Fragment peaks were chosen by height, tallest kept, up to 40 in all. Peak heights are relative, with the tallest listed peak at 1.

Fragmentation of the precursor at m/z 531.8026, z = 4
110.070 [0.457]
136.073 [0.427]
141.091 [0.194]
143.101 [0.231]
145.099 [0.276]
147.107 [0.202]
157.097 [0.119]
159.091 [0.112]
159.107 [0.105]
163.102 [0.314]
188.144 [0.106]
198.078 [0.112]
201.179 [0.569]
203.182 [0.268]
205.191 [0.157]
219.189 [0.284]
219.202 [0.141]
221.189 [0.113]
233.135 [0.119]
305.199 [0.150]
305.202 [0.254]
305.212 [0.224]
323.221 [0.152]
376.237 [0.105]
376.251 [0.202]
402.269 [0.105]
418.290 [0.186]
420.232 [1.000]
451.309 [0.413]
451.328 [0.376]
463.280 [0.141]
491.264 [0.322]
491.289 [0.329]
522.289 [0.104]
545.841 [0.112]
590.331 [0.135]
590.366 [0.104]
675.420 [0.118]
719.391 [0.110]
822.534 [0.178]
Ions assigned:
402.269 y4 2+
545.841 y6 2+ +TW
420.232 b1 +(itraq8)-D
719.391 b4 +AVE
463.280 a2
159.091 immonium W
305.212 tag ion
Candidate: (itraq8)-DAVEDSITWPVRK(itraq8)
Posterior probability: 0.90
Modifications: an iTRAQ 8-plex tag on the N-terminus and an iTRAQ 8-plex tag on K13 | Calculated mass: 2123.1836 Da | Mass error: -1.1 ppm | Intensity explained: 20% | Backbone bonds with an ion: 4 of 12 | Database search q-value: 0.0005 | Precursor neutral mass: 2123.181 Da | Residues the ladder does not order: A2-E4, D5-I7, T8-W9, P10-K13

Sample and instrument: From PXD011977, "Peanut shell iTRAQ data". The sample material stems from Arachis hypogaea. Recorded for this sample: run type: fraction series; material: shell; extract: high-pH reversed-phase peptide fraction; itraq channels: mixed treatment conditions. Proteolysis: trypsin. Instrument for these spectra: TripleTOF 5600.